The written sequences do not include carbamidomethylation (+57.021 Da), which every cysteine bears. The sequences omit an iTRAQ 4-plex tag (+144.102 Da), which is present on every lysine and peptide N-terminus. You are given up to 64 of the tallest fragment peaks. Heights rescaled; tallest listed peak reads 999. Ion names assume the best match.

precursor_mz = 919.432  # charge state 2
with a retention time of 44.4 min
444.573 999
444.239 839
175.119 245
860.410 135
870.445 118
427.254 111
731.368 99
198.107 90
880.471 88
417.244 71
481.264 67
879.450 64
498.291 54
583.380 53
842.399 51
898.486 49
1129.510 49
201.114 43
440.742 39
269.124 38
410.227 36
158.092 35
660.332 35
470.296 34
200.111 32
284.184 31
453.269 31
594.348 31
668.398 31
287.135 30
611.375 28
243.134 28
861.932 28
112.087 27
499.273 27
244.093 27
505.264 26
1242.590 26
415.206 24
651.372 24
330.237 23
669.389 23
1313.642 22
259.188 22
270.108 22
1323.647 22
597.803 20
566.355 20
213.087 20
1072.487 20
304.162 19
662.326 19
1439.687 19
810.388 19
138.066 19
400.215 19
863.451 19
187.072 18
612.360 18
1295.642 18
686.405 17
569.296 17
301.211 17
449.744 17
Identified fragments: [(175.119, "y1"), (860.410, "y8"), (870.445, "prec-H3PO4^2"), (427.254, "b3-H3PO4"), (731.368, "y7"), (880.471, "b8-H3PO4"), (417.244, "y3"), (498.291, "b4-H3PO4"), (842.399, "y8-H2O"), (1129.510, "y11"), (440.742, "b8-H3PO4^2"), (158.092, "y1-NH3"), (660.332, "y6"), (668.398, "b6-H3PO4"), (287.135, "y2-NH3"), (611.375, "b5-H3PO4"), (112.087, "immonium R-NH3"), (244.093, "GGE internal"), (505.264, "b9-H3PO4^2"), (1242.590, "y12"), (330.237, "a2"), (1313.642, "y13"), (270.108, "GPD internal"), (1323.647, "b13-H3PO4"), (597.803, "b12-H3PO4^2"), (1072.487, "y10"), (304.162, "y2"), (662.326, "b13-H3PO4^2"), (1439.687, "y15-H3PO4"), (400.215, "y3-NH3"), (569.296, "b11-H3PO4^2"), (301.211, "b1")]
Peptide call: RGS(+79.97)ALGPDEAGGELER (confidence 99%)
Mods: phosphorylation on S3
Formula: C69[13C]3H121N23[15N]O30P
Monoisotopic mass: 1836.8489 Da
Explained intensity: 36%
Bond coverage: 11 of 15
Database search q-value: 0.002
Neutral mass: 1836.849 Da
Residues the ladder does not order: G2-S3, P7-D8, G11-E13

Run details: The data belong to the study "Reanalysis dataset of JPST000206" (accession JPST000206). Source organism: Homo sapiens. Quantitative phosphoproteomics comparing a metastatic clone of the colorectal cancer cell line HCT116 with its non-metastatic parent clone. Cleaved with trypsin. The instrument in this experiment was LTQ Orbitrap Velos.